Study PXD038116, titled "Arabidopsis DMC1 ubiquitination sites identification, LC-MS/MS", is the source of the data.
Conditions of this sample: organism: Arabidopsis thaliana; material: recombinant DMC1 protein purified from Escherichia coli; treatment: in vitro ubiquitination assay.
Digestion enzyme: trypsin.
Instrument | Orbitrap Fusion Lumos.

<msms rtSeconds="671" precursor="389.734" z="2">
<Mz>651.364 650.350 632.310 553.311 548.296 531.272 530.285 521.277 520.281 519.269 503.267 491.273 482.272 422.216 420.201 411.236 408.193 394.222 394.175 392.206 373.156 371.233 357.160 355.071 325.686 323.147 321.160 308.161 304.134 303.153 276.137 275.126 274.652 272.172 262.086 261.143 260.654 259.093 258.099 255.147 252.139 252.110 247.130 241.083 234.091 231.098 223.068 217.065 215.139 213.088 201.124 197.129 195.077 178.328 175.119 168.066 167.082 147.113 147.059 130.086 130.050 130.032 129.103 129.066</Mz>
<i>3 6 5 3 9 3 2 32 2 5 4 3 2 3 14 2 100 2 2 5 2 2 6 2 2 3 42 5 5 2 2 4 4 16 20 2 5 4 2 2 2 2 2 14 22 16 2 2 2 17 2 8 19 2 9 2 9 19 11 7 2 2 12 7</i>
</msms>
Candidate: unknown
Measured neutral mass: 777.453 Da